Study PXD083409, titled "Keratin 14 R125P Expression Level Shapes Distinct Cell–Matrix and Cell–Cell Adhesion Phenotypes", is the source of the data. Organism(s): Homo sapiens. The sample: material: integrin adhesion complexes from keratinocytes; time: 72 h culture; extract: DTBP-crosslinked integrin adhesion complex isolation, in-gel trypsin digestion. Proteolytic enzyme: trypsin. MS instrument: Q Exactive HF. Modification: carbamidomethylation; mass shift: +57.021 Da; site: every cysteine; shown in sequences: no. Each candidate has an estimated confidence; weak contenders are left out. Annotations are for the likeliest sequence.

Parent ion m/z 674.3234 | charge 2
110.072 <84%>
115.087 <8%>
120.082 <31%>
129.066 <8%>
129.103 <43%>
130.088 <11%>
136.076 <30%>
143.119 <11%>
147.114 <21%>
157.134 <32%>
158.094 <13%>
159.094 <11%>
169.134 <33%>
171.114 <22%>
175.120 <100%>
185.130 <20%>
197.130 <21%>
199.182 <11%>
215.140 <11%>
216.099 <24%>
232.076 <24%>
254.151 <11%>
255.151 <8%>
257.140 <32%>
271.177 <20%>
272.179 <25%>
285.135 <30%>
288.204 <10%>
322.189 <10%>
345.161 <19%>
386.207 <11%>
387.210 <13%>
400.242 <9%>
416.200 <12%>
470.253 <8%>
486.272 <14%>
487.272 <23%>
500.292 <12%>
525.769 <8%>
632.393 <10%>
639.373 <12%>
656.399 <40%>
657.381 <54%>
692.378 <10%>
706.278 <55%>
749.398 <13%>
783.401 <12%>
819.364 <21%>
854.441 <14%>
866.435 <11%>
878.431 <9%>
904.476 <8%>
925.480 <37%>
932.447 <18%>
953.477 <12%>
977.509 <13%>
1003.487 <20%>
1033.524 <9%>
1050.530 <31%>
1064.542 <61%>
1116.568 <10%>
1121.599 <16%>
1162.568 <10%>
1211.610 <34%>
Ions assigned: 175.120: y1+; 706.278: y5+; 819.364: y6+; 932.447: y7+; 1003.487: y8+; 1116.568: y9+; 232.076: b2+; 345.161: b3+; 416.200: b4+; 158.094: y1-NH3+
Assignment: ACLALLPCCNR
Estimated confidence: high, 99%
Modified residues: only the fixed ones
Chemical formula: C54H94N18O16S3
Error: +4.8 ppm
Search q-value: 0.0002
Source protein: Integrin beta-4 (ITGB4, P16144)
Residues: 741-751
Order taken from the database: A1-C2, P7-N10